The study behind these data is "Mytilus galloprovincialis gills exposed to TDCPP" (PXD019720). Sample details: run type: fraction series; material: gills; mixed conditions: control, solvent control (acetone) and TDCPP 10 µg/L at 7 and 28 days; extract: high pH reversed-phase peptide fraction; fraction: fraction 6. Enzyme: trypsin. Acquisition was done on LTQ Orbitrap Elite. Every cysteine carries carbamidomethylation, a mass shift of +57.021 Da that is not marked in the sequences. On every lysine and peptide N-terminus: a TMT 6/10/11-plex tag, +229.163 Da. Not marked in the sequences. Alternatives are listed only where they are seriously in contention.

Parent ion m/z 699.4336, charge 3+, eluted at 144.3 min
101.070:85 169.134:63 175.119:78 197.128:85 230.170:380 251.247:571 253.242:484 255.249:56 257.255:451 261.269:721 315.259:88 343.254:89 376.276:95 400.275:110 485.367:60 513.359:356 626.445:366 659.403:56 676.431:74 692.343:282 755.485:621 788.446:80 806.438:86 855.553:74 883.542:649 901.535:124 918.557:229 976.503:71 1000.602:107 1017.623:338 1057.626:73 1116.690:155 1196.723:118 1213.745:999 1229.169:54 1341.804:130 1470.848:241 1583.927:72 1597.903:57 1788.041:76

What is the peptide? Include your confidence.
LGLLEQPVVIESGKR
Estimated confidence: 99%

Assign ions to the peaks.
101.070 imm(Q) | 169.134 internal PV-CO | 175.119 y1+ | 197.128 internal PV | 230.170 whole tag | 315.259 a1+ | 343.254 b1+ | 400.275 b2+ | 485.367 a3+ | 513.359 b3+ | 626.445 b4+ | 659.403 y4-NH3+ | 676.431 y4+ | 755.485 b5+ | 788.446 y5-NH3+ | 855.553 a6+ | 883.542 b6+ | 901.535 y6-NH3+ | 918.557 y6+ | 1000.602 y7-NH3+ | 1017.623 y7+ | 1116.690 y8+ | 1196.723 y9-NH3+ | 1213.745 y9+ | 1341.804 y10+ | 1470.848 y11+ | 1583.927 y12+

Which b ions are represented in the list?
b1, b2, b3, b4, b5 and b6.

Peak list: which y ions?
y1, y4, y6, y7, y8, y9, y10, y11 and y12.

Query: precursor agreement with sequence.
That is an error of +0.9 ppm, since the calculated m/z is 699.4330.

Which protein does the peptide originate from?
Protein DEK (MGAL_10B037649, A0A8B6DCF7), residues 125 to 139.